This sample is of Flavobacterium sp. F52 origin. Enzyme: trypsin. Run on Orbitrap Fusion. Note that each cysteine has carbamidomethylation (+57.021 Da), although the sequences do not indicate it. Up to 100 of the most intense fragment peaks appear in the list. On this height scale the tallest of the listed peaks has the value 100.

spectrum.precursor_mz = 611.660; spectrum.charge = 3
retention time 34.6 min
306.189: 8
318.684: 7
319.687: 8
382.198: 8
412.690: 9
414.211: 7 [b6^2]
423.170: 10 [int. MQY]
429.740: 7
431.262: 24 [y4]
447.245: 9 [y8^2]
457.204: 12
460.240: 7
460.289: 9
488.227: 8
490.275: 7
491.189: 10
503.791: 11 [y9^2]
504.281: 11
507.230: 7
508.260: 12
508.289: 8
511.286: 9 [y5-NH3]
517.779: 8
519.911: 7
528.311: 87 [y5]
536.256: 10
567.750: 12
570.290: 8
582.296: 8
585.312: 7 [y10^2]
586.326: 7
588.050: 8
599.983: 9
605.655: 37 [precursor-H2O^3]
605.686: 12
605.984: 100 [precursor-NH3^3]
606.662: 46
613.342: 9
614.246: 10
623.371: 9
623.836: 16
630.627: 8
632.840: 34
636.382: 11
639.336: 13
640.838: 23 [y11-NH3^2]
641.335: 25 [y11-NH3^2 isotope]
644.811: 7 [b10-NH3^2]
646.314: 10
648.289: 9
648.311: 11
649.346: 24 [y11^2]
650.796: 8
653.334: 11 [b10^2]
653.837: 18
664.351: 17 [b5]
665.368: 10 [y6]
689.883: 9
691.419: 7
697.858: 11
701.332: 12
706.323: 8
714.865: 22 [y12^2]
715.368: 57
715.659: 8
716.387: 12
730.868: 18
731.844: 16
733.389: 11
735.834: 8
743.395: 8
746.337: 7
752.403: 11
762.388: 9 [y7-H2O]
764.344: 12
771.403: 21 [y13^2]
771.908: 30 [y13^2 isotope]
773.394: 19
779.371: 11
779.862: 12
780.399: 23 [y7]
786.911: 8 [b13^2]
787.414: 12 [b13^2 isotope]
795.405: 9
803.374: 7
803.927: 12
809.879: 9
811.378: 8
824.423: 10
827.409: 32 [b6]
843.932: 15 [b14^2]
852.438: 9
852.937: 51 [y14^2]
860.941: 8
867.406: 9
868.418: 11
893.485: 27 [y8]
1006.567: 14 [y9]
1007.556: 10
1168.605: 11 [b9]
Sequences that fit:
* KYIMQYLLDHPGLNK, firm
Modified residues: none
Molecular formula: C85H133N21O22S
Calculated monoisotopic mass: 1831.9655 Da
Intensity explained: 46%
Bonds covered: 13 of 14
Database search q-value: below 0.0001
Order not fixed by the main ion series: G12-L13